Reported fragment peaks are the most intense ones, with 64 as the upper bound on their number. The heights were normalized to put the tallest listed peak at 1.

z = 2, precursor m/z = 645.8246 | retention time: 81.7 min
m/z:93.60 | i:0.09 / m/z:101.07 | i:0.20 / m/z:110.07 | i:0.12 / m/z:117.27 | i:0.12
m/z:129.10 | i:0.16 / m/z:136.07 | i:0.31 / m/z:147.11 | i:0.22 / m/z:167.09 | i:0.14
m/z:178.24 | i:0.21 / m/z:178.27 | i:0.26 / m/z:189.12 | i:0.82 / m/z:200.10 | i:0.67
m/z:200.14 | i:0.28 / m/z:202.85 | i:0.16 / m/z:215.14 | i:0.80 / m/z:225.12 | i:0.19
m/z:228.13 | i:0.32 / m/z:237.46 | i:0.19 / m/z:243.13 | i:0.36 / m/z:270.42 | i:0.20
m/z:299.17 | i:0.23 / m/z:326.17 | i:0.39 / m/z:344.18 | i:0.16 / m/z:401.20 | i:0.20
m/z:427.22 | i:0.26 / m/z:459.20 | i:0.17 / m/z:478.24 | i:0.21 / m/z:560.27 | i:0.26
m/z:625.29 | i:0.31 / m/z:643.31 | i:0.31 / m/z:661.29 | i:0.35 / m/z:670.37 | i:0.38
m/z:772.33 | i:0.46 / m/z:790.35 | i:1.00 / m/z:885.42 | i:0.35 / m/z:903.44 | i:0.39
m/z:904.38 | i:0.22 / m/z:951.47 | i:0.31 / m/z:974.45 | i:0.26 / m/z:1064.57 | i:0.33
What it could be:
#1 EITTSEEIAQVA | 99%
Elemental formula: C54H91N13O23
Mass error: -0.3 ppm
Cleavages seen: 7 of 11
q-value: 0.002
Neutral mass: 1289.635 Da
Termini: one end was not made by the enzyme
Order taken from the database: E1-I2, T4-E6, V11-A12
Interpreted peaks: {"189.12": "y2", "243.13": "b2", "344.18": "b3", "661.29": "b6", "790.35": "b7", "903.44": "b8", "974.45": "b9", "299.17": "y3-H2O", "225.12": "b2-H2O", "326.17": "b3-H2O", "427.22": "b4-H2O", "772.33": "b7-H2O", "885.42": "b8-H2O", "215.14": "a2", "200.10": "int AQ", "228.13": "int QV", "459.20": "int SEEI", "101.07": "imm. Q"}

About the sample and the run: Recorded for this sample: organism: Saccharomyces cerevisiae. Digested with trypsin. Ion dissociation was performed by HCD.